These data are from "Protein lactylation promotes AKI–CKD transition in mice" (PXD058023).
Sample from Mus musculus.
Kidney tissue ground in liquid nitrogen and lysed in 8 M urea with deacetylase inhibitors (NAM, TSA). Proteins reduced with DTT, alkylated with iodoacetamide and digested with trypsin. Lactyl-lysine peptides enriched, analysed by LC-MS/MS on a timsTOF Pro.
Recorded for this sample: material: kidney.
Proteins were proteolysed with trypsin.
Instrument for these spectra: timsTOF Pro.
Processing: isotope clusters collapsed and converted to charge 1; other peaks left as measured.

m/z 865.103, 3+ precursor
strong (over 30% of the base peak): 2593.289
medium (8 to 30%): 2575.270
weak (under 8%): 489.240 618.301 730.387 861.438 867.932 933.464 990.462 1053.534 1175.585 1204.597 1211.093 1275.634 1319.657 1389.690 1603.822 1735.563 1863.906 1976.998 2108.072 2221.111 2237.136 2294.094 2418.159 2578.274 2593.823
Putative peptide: LADGPDEVHLSAIAK(hib)MELQDQAR - 0.40
Annotation:
| m/z | ion |
|---|---|
| 489.240 | y(4) |
| 730.387 | y(6) |
| 867.932 | b(16)^2+ |
| 990.462 | y(8) |
| 1204.597 | y(9) |
| 1275.634 | y(10) |
| 1389.690 | b(14) |
| 1603.822 | b(15) |
| 1863.906 | b(17) |
| 1976.998 | b(18) |
| 2237.136 | y(19) |
| 2593.289 | precursor |